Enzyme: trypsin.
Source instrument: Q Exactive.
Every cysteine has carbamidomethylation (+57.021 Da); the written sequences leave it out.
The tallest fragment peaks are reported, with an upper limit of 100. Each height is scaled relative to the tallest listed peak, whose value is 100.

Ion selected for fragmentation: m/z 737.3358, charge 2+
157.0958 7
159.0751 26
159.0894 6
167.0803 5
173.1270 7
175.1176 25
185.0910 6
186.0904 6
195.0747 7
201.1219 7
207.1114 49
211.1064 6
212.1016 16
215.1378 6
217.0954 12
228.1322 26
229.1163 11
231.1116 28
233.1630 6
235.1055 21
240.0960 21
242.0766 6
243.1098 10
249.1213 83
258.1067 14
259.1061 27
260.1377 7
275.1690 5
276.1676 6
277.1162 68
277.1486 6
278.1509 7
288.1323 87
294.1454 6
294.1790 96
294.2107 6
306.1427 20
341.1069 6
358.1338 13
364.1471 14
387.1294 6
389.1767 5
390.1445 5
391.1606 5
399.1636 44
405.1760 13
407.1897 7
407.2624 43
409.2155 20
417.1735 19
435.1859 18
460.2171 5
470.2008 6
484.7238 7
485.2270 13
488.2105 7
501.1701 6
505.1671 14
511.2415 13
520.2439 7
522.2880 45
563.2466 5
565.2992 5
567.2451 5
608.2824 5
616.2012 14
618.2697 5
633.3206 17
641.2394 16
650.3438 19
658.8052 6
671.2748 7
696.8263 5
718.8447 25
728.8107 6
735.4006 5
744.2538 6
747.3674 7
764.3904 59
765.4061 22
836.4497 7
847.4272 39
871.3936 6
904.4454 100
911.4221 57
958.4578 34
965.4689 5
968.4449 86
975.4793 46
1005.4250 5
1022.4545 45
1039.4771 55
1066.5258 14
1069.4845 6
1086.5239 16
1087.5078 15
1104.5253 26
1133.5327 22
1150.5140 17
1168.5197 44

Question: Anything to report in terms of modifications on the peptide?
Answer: Modified: yes (oxidation on M9).

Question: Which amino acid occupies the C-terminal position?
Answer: The residue is arginine (R).

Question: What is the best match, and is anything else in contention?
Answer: EFGTAPSIM(ox)DYAR, probability 0.99

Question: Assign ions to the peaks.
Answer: 175.12 = y1; 249.12 = a2; 259.11 = b2-18; 277.12 = b2; 306.14 = a3; 407.19 = a4; 409.22 = y3; 417.17 = b4-18; 435.19 = b4; 484.72 = y8^2+; 488.21 = b5-18; 511.24 = y9-18^2+; 520.24 = y9^2+; 671.27 = y5; 728.81 = p-17^2+; 871.39 = y7; 904.45 = y8-64; 968.44 = y8; 975.48 = y9-64; 1022.45 = y9-17; 1039.48 = y9

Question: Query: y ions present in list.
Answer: y1, y3, y5, y7, y8 and y9.